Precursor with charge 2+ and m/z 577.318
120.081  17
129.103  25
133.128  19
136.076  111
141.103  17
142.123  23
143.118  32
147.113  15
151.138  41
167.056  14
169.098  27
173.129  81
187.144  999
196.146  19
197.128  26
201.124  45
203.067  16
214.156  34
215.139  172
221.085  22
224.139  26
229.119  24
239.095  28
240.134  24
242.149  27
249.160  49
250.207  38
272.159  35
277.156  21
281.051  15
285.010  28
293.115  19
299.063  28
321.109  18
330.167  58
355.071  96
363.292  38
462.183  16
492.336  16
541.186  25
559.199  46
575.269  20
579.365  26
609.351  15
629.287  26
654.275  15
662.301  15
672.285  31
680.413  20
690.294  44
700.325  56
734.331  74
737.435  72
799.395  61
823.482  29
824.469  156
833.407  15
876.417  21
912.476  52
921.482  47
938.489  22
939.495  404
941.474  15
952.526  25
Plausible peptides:
* TLDSGTSEIVK[Label:2H(4)]	99%
Formula: C48H80[2H]4N12O20
Monoisotopic mass: 1152.6176 Da
Explained intensity: 61%
Observed mass: 1152.621 Da
Order not shown by the fragments: T1-L2
Fragment assignments:
  133.128 y1-H2O+
  151.138 y1+
  187.144 a2+
  197.128 b2-H2O+
  201.124 internal LD-CO
  203.067 internal DS
  215.139 b2+
  229.119 internal LD
  250.207 y2+
  330.167 b3+
  363.292 y3+
  492.336 y4+
  575.269 b6+
  579.365 y5+
  662.301 b7+
  680.413 y6+
  737.435 y7+
  824.469 y8+
  921.482 y9-H2O+
  939.495 y9+

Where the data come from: Species sampled: Homo sapiens. Recorded for this sample: strain: HAP1; material: cells; dose: 5 µM; time: 4 hours; extract: diGly (ubiquitin remnant) peptide enrichment. The proteins underwent trypsin digestion. Measured on Q Exactive Plus (HCD).